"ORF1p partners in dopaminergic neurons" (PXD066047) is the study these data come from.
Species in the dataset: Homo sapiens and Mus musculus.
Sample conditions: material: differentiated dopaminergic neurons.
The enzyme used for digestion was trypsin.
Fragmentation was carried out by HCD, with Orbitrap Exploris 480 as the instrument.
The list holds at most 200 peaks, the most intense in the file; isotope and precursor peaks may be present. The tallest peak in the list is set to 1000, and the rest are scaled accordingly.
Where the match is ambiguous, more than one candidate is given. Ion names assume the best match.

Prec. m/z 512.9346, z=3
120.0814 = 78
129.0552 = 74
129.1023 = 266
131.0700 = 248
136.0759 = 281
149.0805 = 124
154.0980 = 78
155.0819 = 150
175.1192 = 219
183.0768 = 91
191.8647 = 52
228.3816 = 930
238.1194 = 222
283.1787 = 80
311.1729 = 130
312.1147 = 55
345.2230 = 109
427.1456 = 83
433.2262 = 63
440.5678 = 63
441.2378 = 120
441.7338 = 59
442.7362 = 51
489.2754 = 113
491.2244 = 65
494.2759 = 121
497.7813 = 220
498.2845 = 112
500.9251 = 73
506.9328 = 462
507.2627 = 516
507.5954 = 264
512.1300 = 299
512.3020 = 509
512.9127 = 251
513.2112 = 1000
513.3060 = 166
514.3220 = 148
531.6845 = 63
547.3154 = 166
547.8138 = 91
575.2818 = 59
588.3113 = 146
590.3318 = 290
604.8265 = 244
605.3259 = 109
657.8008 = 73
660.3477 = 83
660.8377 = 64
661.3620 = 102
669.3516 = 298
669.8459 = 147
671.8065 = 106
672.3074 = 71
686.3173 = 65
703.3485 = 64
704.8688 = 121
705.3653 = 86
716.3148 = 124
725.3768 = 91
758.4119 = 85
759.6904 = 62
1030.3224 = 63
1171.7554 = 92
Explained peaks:
175.1192	y1
183.0768	b2-17
345.2230	y3
427.1456	b4-17
441.2378	y8^2
497.7813	y9^2
498.2845	y9^2 isotope
506.9328	precursor-18^3
507.2627	precursor-17^3
507.5954	precursor-17^3 isotope
547.3154	y10^2
547.8138	y10^2 isotope
588.3113	y6
604.8265	y11^2
605.3259	y11^2 isotope
660.3477	y12-18^2
660.8377	y12-17^2
669.3516	y12^2
704.8688	y13^2
705.3653	y13^2 isotope
725.3768	y7
Peptide: QAEDVIRHGADAVR (confidence 99%)
Molecular formula: C63H105N23O22
Error: +1.0 ppm
Intensity explained: 34%
Cleavages seen: 10 of 13
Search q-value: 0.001
Organism: Homo sapiens
Measured neutral mass: 1535.782 Da
Order not shown by the fragments: G9-D11, A12-V13